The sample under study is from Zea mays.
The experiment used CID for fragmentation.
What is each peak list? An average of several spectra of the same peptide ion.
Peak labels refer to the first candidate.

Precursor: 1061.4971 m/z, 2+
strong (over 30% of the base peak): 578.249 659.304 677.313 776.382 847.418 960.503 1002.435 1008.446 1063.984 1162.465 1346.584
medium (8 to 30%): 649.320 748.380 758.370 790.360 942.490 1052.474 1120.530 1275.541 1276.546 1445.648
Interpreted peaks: y_7 790.360; y_9 1002.435; y_10 1162.465; y_11 1275.541; y_12 1346.584; y_13 1445.648; b_7 578.249; b_8 677.313; b_9 776.382; b_10 847.418; b_11 960.503; b_12 1120.530; b_8-H2O 659.304; b_9-H2O 758.370; b_11-H2O 942.490; a_8 649.320; a_9 748.380; p-H2O++ 1052.474; y_11 iso1 1276.546
Top hit: FTGSGGAVVALC[Carbamidomethyl]PDGDSQVER
Probability: 90%
PTMs: carbamidomethylation on C12
Theoretical neutral mass: 2120.9797 Da
Residues whose order the peaks leave open: F1-A7, P13-D14, G15-R21